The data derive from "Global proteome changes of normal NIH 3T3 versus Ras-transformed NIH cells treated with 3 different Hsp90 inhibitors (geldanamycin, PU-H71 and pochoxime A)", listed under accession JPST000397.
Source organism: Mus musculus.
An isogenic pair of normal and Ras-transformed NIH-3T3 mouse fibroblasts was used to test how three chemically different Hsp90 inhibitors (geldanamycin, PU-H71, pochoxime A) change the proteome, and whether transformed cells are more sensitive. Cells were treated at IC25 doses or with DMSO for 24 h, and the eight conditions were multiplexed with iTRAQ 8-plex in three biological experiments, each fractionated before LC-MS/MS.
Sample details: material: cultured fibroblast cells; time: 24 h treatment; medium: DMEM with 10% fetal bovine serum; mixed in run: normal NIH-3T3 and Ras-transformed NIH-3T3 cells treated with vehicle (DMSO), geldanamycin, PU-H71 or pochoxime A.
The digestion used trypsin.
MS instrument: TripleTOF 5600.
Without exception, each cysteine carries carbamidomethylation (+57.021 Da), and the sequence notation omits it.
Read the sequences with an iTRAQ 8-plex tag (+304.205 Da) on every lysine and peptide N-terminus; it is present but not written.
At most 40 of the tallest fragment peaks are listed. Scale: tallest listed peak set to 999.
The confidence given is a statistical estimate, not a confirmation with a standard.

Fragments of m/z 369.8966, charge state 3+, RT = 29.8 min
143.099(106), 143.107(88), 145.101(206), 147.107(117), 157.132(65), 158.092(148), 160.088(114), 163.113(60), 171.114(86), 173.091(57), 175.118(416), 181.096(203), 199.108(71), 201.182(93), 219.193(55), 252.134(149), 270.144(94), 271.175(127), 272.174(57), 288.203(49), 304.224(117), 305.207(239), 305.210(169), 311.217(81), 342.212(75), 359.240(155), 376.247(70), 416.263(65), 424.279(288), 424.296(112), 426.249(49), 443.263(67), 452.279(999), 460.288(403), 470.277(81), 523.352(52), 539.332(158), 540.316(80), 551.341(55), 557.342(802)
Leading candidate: FVPTALR
Match probability: 98%
Modifications: only the fixed ones
Calculated monoisotopic mass: 1106.6755 Da
Intensity explained: 73%
Precursor neutral mass: 1106.668 Da
Residues the ladder does not order: none
Ion assignments: y1+ at 175.12; y2+ at 288.20; y3+ at 359.24; y4+ at 460.29; y5+ at 557.34; b1+ at 452.28; b2+ at 551.34; y1-NH3+ at 158.09; y2-NH3+ at 271.18; y3-NH3+ at 342.21; y4-NH3+ at 443.26; y5-H2O+ at 539.33; y5-NH3+ at 540.32; a1+ at 424.28; a2+ at 523.35; int. PT-CO at 171.11; int. TA at 173.09; int. PT-H2O at 181.10; int. PT at 199.11; int. PTA-H2O at 252.13; int. PTA at 270.14; whole tag at 305.21